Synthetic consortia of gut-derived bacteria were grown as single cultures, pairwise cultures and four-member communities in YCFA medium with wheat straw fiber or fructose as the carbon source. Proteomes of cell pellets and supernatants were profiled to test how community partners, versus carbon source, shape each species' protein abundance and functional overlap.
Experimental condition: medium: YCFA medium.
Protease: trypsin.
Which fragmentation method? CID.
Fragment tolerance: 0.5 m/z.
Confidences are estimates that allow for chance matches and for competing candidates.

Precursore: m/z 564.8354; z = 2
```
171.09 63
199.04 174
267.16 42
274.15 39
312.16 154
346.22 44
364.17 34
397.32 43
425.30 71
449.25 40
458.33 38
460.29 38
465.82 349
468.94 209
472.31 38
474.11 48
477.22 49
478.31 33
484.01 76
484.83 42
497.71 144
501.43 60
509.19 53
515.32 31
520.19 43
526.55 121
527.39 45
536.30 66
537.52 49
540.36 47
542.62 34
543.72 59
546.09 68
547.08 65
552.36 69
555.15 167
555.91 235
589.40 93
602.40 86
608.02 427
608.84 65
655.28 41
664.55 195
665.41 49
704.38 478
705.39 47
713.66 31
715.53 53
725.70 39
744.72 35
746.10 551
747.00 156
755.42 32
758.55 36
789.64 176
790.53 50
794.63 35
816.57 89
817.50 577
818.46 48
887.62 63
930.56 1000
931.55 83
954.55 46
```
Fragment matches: 171.09 a(2); 199.04 b(2); 274.15 y(2); 312.16 b(3); 397.32 a(4); 425.30 b(4); 465.82 y(8)^2; 515.32 y(9)^2; 540.36 b(5); 555.91 precursor-18^2; 589.40 y(5); 704.38 y(6); 705.39 y(6) isotope; 817.50 y(7); 818.46 y(7) isotope; 930.56 y(8); 931.55 y(8) isotope; 954.55 b(9)
Proposed peptides:
#1 VVIIDDSIVR, high
Modifications: none | Monoisotopic mass: 1127.6550 Da | Error: +1.1 ppm | Bonds covered: 7 of 9 | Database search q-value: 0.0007 | Protein: Amidophosphoribosyltransferase (purF, A0A1M6FCW2) | Location: 361-370